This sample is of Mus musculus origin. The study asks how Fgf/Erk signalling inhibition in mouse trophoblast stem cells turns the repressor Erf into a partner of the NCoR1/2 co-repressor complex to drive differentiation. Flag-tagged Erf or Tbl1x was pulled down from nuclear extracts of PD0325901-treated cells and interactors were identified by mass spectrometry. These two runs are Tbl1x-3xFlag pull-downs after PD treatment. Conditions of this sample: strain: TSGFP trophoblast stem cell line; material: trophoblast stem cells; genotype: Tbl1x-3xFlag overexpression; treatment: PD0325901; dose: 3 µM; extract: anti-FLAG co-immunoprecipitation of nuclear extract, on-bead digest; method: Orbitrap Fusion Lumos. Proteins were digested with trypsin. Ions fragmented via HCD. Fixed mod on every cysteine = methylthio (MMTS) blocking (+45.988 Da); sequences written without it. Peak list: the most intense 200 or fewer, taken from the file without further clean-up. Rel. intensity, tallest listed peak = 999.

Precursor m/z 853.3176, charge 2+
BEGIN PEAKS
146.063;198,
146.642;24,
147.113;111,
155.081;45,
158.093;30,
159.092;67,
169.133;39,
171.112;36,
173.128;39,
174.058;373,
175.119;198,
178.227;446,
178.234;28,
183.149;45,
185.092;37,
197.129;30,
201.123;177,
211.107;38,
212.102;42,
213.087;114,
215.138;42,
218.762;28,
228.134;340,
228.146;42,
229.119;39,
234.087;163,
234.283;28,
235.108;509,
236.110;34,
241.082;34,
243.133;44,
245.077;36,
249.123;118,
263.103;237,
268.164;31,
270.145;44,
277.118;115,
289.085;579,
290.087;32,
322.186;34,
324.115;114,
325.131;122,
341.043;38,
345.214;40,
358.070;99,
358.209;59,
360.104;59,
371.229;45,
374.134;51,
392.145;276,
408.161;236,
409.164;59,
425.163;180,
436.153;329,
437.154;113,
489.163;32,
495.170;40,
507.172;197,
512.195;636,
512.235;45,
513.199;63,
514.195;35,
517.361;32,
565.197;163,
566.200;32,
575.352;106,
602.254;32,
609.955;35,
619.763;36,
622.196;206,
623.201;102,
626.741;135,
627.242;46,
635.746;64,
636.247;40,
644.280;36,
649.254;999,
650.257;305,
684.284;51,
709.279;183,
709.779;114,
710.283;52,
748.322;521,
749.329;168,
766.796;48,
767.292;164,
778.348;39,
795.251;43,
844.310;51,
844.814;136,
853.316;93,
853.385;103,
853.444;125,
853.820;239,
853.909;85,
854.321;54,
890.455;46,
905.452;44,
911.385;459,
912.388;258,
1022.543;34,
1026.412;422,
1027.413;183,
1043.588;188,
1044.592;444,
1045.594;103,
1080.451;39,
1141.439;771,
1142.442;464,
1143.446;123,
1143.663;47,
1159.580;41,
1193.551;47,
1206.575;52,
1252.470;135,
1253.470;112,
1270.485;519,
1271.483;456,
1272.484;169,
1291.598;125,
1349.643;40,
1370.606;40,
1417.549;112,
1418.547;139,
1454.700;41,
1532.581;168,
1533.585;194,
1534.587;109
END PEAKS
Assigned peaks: 146.063 = a1 | 158.093 = y1-NH3 | 174.058 = b1 | 175.119 = y1 | 235.108 = int. DF-CO | 236.110 = int. DF-CO isotope | 245.077 = int. ED | 249.123 = int. FE-CO | 263.103 = int. DF | 277.118 = int. FE | 289.085 = b2 | 290.087 = b2 isotope | 324.115 = y2 | 360.104 = int. EDD | 374.134 = int. DFE-H2O | 392.145 = int. DFE | 408.161 = a3 | 409.164 = a3 isotope | 425.163 = y3 | 436.153 = b3 | 437.154 = b3 isotope | 495.170 = y4-NH3 | 507.172 = int. DFED | 512.195 = y4 | 513.199 = y4 isotope | 565.197 = b4 | 566.200 = b4 isotope | 626.741 = y10-H2O 2+ | 627.242 = y10-H2O 2+ isotope | 635.746 = y10 2+ | 636.247 = y10 2+ isotope | 649.254 = y5 | 650.257 = y5 isotope | 709.279 = y11 2+ | 709.779 = y11 2+ isotope | 710.283 = y11 2+ 2nd isotope | 748.322 = y6 | 749.329 = y6 isotope | 766.796 = y12 2+ | 795.251 = b6 | 844.310 = p-H2O 2+ | 853.316 = p 2+ | 911.385 = y7 | 912.388 = y7 isotope | 1026.412 = y8 | 1027.413 = y8 isotope | 1141.439 = y9 | 1142.442 = y9 isotope | 1143.446 = y9 2nd isotope | 1252.470 = y10-H2O | 1253.470 = y10-H2O isotope | 1270.485 = y10 | 1271.483 = y10 isotope | 1272.484 = y10 2nd isotope | 1417.549 = y11 | 1418.547 = y11 isotope | 1532.581 = y12 | 1533.585 = y12 isotope | 1534.587 = y12 2nd isotope
Suggested sequence: (ac)-MDFEDDYVHSTCR
Chance of being right: 0.99
Modified residues: acetylation on the N-terminus; Molecular formula: C70H100N18O26S3; Precursor error: -0.7 ppm; Backbone bonds with an ion: 12 of 12; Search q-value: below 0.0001; Neutral mass: 1704.621 Da; Order taken from the database: none